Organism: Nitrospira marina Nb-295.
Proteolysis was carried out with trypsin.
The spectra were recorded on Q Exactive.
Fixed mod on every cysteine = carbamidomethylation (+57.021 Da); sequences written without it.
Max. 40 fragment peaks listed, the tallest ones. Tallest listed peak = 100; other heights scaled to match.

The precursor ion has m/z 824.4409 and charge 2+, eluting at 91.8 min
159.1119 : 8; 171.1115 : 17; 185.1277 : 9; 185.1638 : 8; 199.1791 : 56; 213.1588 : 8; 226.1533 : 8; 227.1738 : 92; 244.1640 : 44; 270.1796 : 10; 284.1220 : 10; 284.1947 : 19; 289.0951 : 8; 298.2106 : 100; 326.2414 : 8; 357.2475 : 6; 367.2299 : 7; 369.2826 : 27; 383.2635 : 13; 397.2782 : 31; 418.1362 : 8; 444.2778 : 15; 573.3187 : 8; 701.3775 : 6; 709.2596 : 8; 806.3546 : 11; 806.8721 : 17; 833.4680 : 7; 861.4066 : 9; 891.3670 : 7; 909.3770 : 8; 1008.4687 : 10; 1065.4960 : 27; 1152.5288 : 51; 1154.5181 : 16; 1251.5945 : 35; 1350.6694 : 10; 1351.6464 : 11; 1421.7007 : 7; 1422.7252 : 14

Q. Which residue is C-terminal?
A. Lysine, written K.

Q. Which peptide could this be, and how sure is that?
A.
1. LIAVVSGFCQESLPK, 99%

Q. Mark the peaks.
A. 244.1640 -> y_2, 357.2475 -> y_3, 444.2778 -> y_4, 573.3187 -> y_5, 701.3775 -> y_6, 861.4066 -> y_7, 1008.4687 -> y_8, 1065.4960 -> y_9, 1152.5288 -> y_10, 1251.5945 -> y_11, 1350.6694 -> y_12, 1421.7007 -> y_13, 227.1738 -> b_2, 298.2106 -> b_3, 397.2782 -> b_4, 226.1533 -> y_2-18, 199.1791 -> a_2, 369.2826 -> a_4, 171.1115 -> internal-AV, 185.1277 -> internal-IA, 270.1796 -> internal-AVV, 284.1947 -> internal-IAV, 289.0951 -> internal-CQ, 383.2635 -> internal-IAVV, 418.1362 -> internal-CQE

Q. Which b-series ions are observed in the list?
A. b2, b3 and b4.

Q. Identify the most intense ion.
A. m/z 298.2106, ion b_3, the first 3 residues (LIA), charge 1+.

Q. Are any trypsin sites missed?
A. None.